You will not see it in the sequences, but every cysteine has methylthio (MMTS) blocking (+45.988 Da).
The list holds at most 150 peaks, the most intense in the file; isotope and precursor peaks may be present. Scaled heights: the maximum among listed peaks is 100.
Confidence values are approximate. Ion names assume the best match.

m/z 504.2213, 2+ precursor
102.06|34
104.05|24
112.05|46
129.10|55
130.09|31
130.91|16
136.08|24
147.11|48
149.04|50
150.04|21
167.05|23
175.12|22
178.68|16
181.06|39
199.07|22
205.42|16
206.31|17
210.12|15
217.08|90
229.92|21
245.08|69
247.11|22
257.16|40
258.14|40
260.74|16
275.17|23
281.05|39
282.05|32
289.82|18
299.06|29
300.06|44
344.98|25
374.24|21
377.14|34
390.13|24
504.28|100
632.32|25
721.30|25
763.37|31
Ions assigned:
ion	m/z
y1 +K	147.11
y2 +Q	275.17
y3 +V	374.24
y5 +EE	632.32
y6 +M	763.37
b2 +DE	245.08
y1-H2O	129.10
y1-NH3	130.09
y2-H2O	257.16
y2-NH3	258.14
a2	217.08
internal-EME	390.13
imm. E	102.06
imm. M	104.05
ID: DEMEEVQK
Estimated confidence: 99%
Other candidates: none close
Theoretical neutral mass: 1006.4277 Da
Error: +0.3 ppm
From protein: Mitochondrial ribonuclease P catalytic subunit (PRORP, O15091)
Order not fixed by the main ion series: D1-E2

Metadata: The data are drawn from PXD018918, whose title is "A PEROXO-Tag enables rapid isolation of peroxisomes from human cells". Origin (species): Homo sapiens. Experimental condition: strain: HEK293T; material: whole-cell lysate; extract: none (whole-cell digest); pool: Control-PEROXO and HA-PEROXO cells combined, high pH fractionated. Enzyme used for proteolysis: trypsin. Note that the instrument was Q Exactive HF-X.